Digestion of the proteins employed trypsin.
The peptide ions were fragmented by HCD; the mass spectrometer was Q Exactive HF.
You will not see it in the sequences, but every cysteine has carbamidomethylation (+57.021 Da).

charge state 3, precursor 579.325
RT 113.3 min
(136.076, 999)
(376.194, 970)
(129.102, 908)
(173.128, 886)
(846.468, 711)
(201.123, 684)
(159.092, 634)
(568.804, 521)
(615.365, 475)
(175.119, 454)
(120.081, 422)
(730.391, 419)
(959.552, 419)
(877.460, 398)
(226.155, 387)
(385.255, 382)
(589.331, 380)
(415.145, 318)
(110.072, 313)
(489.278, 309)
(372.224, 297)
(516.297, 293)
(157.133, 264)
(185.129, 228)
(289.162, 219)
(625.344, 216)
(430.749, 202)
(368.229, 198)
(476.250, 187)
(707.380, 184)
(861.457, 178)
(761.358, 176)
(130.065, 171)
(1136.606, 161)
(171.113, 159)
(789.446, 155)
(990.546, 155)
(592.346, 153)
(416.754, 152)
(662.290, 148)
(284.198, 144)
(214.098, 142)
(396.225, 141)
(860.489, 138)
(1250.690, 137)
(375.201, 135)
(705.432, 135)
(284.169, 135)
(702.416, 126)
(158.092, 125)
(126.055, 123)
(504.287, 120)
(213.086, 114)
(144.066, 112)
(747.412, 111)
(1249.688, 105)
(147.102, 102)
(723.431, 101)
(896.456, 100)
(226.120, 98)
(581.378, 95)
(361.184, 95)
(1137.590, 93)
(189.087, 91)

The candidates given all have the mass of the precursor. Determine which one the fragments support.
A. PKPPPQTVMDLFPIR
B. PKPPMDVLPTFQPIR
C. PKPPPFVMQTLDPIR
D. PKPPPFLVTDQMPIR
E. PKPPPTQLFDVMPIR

Chosen: E (PKPPPTQLFDVMPIR).

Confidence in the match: 99%
Explained peaks:
- 175.119: y1
- 385.255: y3
- 516.297: y4
- 615.365: y5
- 730.391: y6
- 877.460: y7
- 990.546: y8
- 707.380: y12++
- 226.155: b2
- 158.092: y1-NH3
- 368.229: y3-NH3
- 120.081: immonium F